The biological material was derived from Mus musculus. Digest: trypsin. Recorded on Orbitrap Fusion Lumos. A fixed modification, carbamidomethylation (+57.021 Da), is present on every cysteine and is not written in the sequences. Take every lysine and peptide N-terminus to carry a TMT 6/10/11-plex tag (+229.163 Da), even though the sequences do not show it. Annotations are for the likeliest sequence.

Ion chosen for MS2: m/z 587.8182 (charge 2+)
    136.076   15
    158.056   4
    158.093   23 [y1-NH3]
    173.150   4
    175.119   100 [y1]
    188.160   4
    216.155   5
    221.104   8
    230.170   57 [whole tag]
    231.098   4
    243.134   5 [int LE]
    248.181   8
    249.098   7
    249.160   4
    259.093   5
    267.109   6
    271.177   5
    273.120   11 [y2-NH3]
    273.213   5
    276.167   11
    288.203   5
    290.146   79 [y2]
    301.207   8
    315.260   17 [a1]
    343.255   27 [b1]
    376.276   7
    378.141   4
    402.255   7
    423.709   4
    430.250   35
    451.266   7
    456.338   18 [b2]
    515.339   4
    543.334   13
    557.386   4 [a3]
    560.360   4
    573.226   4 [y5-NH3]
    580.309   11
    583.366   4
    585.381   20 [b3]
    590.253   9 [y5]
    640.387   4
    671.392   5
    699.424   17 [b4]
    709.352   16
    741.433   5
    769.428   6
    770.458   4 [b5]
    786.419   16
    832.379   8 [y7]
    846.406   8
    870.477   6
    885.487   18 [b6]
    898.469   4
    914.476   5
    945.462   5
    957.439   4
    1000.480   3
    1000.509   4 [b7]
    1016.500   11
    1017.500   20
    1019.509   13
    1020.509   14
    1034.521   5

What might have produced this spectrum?
LLENADDR
Match confidence: firm

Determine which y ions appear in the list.
y1, y2, y5 and y7.